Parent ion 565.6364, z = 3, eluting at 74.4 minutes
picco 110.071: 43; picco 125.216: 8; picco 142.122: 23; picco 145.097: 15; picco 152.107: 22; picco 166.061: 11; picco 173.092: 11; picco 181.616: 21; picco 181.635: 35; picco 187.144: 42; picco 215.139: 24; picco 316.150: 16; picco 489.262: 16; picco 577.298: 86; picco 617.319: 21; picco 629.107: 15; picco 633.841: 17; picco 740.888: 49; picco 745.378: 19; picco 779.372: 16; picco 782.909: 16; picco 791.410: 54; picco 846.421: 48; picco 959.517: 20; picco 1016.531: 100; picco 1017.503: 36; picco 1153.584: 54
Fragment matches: y3 +QWR 489.262, y4 +Q 617.319, y5 +Q 745.378, y6 +T 846.421, y7 +I 959.517, y8 +G 1016.531, y9 +H 1153.584, y9^2 577.298, y10^2 +I 633.841, y12^2 +DV 740.888, y13^2 +T 791.410, b2 +LT 215.139, y13-17^2 782.909, a2 187.144, internal TDV 316.150, imm H 110.071
Possible peptides:
1) LTDVIHGITQQQWR | 99%
PTMs: none; Matched intensity: 75%; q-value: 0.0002; Neutral mass: 1693.887 Da; Residues whose order the peaks leave open: D3-V4, Q12-R14

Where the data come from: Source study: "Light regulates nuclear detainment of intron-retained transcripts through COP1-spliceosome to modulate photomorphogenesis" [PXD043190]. The sample was taken from Arabidopsis thaliana. Experimental condition: genotype: DCS3 overexpression (HA tag); treatment: immunoprecipitation bait DCS3 (HA tag). For digestion, trypsin was used. The peptide ions were fragmented by HCD; the mass spectrometer was Orbitrap Fusion.